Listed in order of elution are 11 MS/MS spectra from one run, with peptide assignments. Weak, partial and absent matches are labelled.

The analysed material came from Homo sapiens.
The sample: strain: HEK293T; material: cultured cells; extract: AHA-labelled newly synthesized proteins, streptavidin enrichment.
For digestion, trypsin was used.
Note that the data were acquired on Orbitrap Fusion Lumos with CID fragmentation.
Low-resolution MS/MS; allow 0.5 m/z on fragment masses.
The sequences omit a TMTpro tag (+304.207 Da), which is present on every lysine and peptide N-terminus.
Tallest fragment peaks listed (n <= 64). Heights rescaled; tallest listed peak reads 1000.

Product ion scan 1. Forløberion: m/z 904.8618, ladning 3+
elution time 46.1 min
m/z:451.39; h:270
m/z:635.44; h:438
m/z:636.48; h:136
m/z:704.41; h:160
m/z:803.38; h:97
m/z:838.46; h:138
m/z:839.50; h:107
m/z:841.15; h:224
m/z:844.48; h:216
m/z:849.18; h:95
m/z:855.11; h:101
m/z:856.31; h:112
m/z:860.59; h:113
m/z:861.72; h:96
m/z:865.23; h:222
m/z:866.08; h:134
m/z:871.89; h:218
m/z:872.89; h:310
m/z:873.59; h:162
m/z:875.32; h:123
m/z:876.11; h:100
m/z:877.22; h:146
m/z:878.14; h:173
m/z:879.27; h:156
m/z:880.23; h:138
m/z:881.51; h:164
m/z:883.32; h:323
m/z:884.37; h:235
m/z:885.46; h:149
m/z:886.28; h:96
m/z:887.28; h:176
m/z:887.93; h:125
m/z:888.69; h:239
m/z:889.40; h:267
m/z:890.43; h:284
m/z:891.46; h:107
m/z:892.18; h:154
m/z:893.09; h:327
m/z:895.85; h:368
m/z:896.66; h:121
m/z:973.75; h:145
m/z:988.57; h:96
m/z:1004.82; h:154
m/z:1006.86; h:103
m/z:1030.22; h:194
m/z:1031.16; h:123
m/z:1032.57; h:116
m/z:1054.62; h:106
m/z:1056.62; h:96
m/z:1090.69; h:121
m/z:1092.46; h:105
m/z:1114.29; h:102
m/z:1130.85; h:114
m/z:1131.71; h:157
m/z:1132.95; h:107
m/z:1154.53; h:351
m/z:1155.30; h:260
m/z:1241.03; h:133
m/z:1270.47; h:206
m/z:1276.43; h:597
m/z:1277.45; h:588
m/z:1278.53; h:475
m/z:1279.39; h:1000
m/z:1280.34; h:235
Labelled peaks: y1 +K = 451.39; y4 +PGV = 704.41; y5 +R = 860.59; y6 +L = 973.75; y19++ = 1154.53; b7 = 1032.57; b16++ = 1004.82
Likeliest peptide: VNNSSLIGVGYTQTLRPGVK with an M+1 precursor
Posterior probability: 0.30
Also possible: none found

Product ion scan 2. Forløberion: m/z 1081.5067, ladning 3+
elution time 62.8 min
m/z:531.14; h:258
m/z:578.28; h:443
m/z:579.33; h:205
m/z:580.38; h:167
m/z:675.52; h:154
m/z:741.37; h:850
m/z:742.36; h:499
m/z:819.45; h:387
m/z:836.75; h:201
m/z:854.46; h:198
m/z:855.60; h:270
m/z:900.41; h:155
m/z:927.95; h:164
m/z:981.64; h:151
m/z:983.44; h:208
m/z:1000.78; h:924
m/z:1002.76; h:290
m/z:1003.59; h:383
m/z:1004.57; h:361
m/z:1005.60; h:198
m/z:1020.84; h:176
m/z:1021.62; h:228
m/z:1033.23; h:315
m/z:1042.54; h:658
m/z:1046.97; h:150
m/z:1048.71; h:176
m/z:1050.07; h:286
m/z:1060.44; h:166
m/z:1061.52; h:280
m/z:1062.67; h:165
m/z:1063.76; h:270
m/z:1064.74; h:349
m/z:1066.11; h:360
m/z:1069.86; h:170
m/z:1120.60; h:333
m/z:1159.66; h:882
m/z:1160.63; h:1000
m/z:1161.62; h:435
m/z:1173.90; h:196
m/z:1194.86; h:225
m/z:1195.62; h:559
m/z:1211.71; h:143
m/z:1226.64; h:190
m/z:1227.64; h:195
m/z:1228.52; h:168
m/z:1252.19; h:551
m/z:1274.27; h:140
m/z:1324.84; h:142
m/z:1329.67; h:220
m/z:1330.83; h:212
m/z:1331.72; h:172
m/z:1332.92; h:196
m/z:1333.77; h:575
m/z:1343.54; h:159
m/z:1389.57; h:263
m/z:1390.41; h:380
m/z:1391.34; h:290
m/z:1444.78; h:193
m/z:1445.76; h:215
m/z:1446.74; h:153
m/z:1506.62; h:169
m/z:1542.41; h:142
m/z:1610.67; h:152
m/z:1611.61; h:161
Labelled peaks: y6 = 578.28; y7 +Y = 741.37; y8 +I = 854.46; y9 +E = 983.44; y11 +DQ = 1226.64; y12 +Y = 1389.57; b4 = 675.52; b7 +EAQ = 1003.59; b8 +G = 1060.44; b9 +V = 1159.66; b11 +GL = 1329.67; b12 +D = 1444.78; b18++ = 1066.11; b20++ +QE = 1194.86; y6 iso1 = 579.33; y7 iso1 = 742.36; b11 iso1 = 1330.83; b12 iso1 = 1445.76
Likeliest peptide: AALDEAQGVGLDSTGYYDQEIYGGSDSR with an M+1 precursor
Posterior probability: 0.45
Also possible: AALDEAQGVGLDSTGYYDQ[Deamidated]EIYGGSDSR [0.35]

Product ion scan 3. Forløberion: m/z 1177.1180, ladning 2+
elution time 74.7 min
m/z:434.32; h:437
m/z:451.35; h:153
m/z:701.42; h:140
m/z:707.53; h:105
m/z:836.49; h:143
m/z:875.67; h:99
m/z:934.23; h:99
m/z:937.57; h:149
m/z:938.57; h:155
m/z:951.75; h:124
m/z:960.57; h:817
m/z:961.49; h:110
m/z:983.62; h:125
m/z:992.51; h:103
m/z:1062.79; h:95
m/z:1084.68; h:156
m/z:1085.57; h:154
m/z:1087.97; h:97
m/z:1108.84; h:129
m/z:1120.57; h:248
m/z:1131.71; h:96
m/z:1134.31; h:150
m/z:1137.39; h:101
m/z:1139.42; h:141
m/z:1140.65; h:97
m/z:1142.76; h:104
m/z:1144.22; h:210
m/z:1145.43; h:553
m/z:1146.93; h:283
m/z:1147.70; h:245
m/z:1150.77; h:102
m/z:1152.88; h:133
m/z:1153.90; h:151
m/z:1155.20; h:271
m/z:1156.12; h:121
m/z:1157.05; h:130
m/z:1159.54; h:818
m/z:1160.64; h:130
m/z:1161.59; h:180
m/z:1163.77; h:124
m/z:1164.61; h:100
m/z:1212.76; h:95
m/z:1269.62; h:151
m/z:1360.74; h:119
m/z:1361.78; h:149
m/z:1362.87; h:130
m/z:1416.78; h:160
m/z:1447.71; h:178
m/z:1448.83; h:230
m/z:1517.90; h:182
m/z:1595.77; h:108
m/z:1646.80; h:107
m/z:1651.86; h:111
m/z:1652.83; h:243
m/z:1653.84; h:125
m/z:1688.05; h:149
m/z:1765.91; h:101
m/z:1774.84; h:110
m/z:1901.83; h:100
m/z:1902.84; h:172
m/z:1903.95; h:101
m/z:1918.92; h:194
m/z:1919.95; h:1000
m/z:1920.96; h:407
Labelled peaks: no assignments
Likeliest peptide: unidentified

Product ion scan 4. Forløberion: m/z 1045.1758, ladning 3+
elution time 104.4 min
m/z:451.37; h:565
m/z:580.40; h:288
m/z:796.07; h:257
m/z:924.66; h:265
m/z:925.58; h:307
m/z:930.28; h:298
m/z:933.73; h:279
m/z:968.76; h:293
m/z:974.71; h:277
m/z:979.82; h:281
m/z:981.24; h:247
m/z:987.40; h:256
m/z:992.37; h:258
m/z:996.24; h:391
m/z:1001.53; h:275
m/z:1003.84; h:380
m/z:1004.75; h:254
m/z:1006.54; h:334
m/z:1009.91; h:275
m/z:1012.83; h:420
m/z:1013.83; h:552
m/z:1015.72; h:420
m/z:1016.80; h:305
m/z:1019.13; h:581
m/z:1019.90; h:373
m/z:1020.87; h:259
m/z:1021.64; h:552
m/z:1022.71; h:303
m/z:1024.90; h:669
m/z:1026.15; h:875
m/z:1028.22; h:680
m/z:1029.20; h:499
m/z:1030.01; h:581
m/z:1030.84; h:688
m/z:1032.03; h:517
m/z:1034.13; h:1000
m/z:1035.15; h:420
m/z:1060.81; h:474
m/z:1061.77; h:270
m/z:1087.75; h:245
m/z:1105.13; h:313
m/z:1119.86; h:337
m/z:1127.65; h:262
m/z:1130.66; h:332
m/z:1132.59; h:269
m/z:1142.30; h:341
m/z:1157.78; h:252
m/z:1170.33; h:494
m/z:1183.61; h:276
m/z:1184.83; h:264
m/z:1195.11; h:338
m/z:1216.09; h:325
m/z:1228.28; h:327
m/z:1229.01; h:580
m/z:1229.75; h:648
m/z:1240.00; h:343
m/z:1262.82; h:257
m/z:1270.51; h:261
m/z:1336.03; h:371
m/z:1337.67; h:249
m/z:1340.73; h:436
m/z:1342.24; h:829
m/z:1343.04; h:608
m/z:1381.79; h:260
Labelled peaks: y1 +K = 451.37; y2 +E = 580.40; y7 = 1170.33; b8 = 1183.61; b20++ = 1228.28; b22++ +VE = 1342.24; b15++ or y5 = 924.66
Likeliest peptide: IM[Oxidation]Q[Deamidated]SSSEVGYDAMAGDFVNMVEK
Posterior probability: 0.25
Also possible: IMQSSSEVGYDAM[Oxidation]AGDFVN[Deamidated]MVEK [0.15]; IM[Oxidation]QSSSEVGYDAMAGDFVN[Deamidated]MVEK [0.10]; IM[Oxidation]QSSSEVGYDAMAGDFVNMVEK with an M+1 precursor [0.10]

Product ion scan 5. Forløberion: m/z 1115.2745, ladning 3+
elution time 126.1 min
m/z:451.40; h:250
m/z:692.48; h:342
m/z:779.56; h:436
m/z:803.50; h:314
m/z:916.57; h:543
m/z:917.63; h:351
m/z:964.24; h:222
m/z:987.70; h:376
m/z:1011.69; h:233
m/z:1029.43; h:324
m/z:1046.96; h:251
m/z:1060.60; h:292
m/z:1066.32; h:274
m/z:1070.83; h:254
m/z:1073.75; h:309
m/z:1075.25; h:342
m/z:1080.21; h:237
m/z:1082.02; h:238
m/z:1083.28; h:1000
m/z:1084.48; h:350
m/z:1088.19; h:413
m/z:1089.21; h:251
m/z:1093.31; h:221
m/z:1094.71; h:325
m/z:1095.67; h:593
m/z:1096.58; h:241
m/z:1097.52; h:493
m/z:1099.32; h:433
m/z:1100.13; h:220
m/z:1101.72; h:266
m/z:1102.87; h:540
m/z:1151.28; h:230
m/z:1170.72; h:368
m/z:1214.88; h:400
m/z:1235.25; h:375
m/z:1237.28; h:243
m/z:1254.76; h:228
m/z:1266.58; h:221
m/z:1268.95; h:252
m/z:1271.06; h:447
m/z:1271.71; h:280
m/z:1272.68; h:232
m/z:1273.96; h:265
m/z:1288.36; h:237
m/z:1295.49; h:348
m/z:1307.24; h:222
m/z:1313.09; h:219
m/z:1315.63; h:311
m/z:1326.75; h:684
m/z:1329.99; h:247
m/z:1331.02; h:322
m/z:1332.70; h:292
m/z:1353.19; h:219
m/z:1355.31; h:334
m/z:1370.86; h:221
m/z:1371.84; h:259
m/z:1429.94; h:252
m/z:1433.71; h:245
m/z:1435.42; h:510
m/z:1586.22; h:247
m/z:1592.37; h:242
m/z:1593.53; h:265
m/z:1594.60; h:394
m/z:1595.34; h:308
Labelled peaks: y1 +K = 451.40; y4 +GPS = 692.48; y5 +S = 779.56; y10 = 1370.86; y15++ = 964.24; y21++ = 1271.06; b5 = 803.50; b16++ = 987.70; b18++ +VE = 1101.72; b22++ = 1326.75; b23++ +G = 1355.31; y7-H2O = 1011.69; y9-NH3 = 1254.76; y6 or b6 = 916.57; b20++ or y20++ = 1214.88
Likeliest peptide: VVQGDIGEAN[Deamidated]EDVTQIVEILHSGPSK
Posterior probability: 0.50
Also possible: VVQGDIGEANEDVTQ[Deamidated]IVEILHSGPSK [0.20]; VVQGDIGEANEDVTQIVEILHSGPSK with an M+1 precursor [0.10]

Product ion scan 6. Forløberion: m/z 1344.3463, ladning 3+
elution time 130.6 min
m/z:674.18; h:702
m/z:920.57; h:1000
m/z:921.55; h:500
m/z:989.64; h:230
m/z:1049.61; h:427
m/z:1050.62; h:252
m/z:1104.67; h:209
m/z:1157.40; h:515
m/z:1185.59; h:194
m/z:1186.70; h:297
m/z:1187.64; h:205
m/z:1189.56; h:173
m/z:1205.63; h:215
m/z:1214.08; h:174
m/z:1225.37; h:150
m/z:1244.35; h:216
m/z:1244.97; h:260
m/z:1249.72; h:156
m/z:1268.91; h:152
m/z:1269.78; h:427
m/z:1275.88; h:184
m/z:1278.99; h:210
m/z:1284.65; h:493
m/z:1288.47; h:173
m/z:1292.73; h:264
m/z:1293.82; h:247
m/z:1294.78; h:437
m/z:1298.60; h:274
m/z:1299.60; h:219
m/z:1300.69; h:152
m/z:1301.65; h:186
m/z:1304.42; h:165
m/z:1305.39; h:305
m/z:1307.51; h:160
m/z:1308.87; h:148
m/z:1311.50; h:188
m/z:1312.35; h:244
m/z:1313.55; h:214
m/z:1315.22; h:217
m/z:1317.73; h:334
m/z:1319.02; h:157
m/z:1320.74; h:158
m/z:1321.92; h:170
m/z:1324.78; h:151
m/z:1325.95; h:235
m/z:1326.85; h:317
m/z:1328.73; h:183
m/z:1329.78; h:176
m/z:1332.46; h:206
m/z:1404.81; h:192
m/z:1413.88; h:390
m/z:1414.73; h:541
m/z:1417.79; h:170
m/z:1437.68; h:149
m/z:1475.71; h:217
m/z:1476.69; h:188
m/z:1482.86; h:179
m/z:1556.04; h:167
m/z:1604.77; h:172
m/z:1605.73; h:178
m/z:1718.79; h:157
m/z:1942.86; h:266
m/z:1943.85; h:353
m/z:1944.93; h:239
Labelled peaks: y5 = 920.57; y6 +E = 1049.61; y8 +SL = 1249.72; y9++ +P = 674.18; y10 +E = 1475.71; y11 +E = 1604.77; y18++ = 1225.37; b6 = 989.64; b7 +D = 1104.67; b8 +T = 1205.63; b9 +S = 1292.73; b15 = 1942.86; b18++ +LQE = 1157.40; b25++ = 1556.04; y9-H2O = 1328.73; y5 iso1 = 921.55; y6 iso1 = 1050.62; b9 iso1 = 1293.82; y10 iso1 = 1476.69; y11 iso1 = 1605.73; b15 iso1 = 1943.85
Likeliest peptide: ETINNLDTSSSDFTILQEIEEPSLEPENEK with an M+1 precursor
Posterior probability: 0.55
Also possible: ETINNLDTSSSDFTILQ[Deamidated]EIEEPSLEPENEK [0.25]

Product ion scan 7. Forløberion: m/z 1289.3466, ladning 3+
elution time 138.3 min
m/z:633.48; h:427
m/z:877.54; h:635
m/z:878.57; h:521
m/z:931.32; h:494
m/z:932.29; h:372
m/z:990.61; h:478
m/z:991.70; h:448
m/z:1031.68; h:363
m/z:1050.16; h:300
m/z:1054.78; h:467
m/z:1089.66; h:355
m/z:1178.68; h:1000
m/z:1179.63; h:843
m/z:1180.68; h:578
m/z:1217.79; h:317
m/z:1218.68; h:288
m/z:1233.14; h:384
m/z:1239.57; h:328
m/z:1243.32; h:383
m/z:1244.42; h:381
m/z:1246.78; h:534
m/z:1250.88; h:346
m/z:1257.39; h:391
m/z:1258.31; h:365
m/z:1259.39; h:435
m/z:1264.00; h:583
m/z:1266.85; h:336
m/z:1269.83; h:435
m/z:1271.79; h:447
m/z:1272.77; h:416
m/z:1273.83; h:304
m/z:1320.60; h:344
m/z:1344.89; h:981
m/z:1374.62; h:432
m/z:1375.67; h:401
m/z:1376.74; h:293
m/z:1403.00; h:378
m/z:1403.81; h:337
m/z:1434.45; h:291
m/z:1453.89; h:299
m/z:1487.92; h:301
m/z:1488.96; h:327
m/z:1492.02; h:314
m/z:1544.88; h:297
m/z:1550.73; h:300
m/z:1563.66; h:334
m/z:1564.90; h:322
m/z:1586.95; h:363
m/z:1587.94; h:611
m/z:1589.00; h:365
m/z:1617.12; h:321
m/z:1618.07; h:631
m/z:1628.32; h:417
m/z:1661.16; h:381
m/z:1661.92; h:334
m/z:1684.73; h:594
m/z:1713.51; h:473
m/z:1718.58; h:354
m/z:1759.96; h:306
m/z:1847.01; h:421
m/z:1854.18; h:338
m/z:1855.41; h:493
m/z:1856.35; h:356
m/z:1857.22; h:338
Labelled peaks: y8 = 877.54; y9 +I = 990.61; y10 +V = 1089.66; y13 +NAQ[Deamidated] = 1403.81; y20++ = 1054.78; y24++ = 1246.78; y26++ +PV = 1344.89; y28++ +AF = 1453.89; y32++ = 1661.16; b3 +QLS = 633.48; b7 = 1031.68; b8 +F = 1178.68; b11 +PVL = 1487.92; b12 +V = 1586.95; b29++ = 1684.73; y12-H2O = 1271.79; b8 iso1 = 1179.63; y12-H2O iso1 = 1272.77; b11 iso1 = 1488.96
Likeliest peptide: QLSPTEAFPVLVGDMDNSGSLNAQ[Deamidated]VIHQLGPGLR
Posterior probability: 0.45
Also possible: QLSPTEAFPVLVGDMDNSGSLN[Deamidated]AQVIHQLGPGLR [0.25]; QLSPTEAFPVLVGDMDN[Deamidated]SGSLNAQVIHQLGPGLR [0.10]; QLSPTEAFPVLVGDMDNSGSLNAQVIHQ[Deamidated]LGPGLR [0.05]

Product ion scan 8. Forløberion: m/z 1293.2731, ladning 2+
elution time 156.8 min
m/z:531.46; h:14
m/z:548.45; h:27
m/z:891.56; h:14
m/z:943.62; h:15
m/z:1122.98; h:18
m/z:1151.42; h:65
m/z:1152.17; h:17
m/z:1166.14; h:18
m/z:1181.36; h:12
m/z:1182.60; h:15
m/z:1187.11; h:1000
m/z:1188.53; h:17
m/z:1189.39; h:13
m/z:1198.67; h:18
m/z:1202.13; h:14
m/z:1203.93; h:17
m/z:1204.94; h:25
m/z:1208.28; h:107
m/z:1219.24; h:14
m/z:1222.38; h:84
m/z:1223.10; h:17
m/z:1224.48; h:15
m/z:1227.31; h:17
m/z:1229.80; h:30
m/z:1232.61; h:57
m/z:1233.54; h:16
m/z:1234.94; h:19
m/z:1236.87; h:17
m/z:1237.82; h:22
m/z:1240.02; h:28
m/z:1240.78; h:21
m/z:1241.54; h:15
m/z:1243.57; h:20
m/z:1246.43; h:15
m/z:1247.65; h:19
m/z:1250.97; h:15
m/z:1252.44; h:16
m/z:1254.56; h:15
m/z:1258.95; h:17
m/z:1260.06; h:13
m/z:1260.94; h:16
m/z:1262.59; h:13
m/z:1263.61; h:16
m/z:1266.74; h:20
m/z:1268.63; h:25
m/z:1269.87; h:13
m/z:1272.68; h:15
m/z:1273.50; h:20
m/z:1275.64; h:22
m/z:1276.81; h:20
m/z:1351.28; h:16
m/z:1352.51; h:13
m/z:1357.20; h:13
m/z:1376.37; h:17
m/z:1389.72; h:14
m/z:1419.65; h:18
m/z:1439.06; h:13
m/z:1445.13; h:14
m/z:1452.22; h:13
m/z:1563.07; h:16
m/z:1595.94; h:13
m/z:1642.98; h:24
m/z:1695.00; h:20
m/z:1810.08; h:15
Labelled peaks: y2 +PK = 548.45; y12 = 1642.98; b9 = 1268.63
Likeliest peptide: ILPDSLPLDTLLVDVEPK
Posterior probability: 0.60
Also possible: none found

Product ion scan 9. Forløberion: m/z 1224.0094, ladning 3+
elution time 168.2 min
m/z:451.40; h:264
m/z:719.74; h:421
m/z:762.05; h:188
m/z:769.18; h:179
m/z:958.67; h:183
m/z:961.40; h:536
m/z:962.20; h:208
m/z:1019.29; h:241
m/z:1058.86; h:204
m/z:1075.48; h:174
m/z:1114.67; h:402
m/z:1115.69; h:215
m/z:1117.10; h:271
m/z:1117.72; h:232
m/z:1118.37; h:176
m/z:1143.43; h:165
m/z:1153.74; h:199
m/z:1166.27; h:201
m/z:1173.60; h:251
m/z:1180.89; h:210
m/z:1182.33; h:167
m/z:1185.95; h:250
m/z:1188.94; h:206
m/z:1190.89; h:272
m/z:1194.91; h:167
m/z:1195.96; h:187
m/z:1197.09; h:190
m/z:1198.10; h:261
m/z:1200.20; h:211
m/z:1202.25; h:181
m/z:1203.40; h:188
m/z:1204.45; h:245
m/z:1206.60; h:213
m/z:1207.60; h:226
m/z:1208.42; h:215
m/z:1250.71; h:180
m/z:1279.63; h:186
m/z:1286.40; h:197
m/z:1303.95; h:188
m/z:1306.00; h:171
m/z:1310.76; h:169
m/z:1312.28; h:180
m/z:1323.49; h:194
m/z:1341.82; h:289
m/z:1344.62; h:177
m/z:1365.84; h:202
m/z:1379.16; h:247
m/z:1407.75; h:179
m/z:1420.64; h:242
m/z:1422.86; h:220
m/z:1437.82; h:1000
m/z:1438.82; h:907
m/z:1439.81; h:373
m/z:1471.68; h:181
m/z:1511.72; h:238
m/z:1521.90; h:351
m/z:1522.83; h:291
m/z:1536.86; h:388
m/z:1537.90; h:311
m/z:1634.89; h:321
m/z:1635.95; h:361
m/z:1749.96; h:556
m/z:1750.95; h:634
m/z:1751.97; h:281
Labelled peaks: y1 +K = 451.40; y8 = 1114.67; y11 +PLI = 1437.82; y11++ = 719.74; y12 +V = 1536.86; y12++ = 769.18; y16++ = 961.40; y18++ +LD = 1075.48; b6 = 958.67; b8 +YE = 1250.71; b9 +D = 1365.84; b10 +G = 1422.86; b11 +V = 1521.90; b12 +L = 1634.89; b13 +D = 1749.96; b18++ = 1117.10; y8 iso1 = 1115.69; y11 iso1 = 1438.82; b11 iso1 = 1522.83; y12 iso1 = 1537.90; b12 iso1 = 1635.95; b13 iso1 = 1750.95
Likeliest peptide: LISLLNYEDGVLDPSSIVPLIDGGTEGFK
Posterior probability: 0.90
Also possible: none found
Intensity explained: 48%; Bonds covered: 11 of 28; Cleavage: one end was not made by the enzyme

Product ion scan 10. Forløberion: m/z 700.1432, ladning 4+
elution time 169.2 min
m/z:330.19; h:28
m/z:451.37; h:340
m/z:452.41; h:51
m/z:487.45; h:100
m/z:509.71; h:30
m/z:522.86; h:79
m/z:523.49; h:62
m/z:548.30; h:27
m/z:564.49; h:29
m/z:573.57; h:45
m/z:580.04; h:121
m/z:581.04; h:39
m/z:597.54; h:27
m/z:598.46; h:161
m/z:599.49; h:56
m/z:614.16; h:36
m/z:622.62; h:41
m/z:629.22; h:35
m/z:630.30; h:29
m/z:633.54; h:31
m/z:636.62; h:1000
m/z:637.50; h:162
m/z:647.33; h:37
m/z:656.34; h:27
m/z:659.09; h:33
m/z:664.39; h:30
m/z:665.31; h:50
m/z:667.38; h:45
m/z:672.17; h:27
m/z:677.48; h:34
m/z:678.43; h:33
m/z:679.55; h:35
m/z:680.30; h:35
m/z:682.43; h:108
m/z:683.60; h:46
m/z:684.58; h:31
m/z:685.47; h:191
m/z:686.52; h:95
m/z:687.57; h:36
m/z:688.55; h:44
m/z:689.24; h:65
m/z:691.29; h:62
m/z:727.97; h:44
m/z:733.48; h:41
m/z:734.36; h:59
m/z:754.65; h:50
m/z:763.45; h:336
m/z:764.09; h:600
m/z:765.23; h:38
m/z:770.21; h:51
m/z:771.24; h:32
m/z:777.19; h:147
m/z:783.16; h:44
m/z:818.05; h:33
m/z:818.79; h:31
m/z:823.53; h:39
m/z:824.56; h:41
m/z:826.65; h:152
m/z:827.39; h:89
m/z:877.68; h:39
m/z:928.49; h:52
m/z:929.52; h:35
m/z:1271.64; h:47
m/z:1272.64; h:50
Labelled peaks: y1 +K = 451.37; y2 +F = 598.46; y3 +S = 685.47; y11++ = 763.45; b5++ = 487.45; b7++ +AN = 580.04; b8 +L = 1271.64; b8++ = 636.62; b3-H2O = 677.48; b12++ or b4 = 826.65; y1 iso1 = 452.41; y2 iso1 = 599.49; y3 iso1 = 686.52
Likeliest peptide: WFGMFANLPIGIPYSISFK with an M+1 precursor
Posterior probability: 0.85
Also possible: none found
Intensity explained: 48%; Bonds covered: 6 of 18

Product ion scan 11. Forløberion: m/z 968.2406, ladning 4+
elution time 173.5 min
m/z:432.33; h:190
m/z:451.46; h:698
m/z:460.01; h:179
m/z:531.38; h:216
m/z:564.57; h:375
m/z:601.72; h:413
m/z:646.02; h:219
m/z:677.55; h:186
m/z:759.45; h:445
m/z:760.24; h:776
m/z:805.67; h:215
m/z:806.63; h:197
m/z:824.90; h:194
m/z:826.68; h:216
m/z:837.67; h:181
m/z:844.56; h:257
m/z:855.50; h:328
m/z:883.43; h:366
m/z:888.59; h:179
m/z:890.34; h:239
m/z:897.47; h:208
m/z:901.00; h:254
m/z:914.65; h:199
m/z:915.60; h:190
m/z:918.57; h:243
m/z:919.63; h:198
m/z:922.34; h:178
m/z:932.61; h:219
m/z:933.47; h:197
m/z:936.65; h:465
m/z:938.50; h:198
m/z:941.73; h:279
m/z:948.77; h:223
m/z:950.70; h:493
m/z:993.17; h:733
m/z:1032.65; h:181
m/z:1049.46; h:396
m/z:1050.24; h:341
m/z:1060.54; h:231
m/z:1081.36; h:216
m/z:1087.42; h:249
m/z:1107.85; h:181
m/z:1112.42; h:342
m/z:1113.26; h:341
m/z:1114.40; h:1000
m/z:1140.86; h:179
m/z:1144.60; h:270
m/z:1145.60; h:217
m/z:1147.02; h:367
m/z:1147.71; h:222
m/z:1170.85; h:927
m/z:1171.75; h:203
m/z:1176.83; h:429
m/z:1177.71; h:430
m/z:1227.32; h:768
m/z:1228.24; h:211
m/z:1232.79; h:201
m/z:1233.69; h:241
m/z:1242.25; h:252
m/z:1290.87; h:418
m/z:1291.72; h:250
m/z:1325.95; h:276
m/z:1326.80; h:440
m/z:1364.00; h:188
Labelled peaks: y3 +QER = 432.33; y4 +V = 531.38; y6 +EV = 759.45; y7 +E = 888.59; y9 +QA = 1087.42; y10 +G = 1144.60; y20++ = 1112.42; y21++ +E = 1176.83; b6 = 805.67; b7 +L = 918.57; b18++ = 1032.65; b20++ +FE = 1170.85; b24++ = 1364.00; y23++ or b11 = 1290.87; y10 iso1 = 1145.60
Likeliest peptide: ASGATILSTLAN[Deamidated]LEGEETFEAAMLGQAEEVVQER
Posterior probability: 0.30
Also possible: none found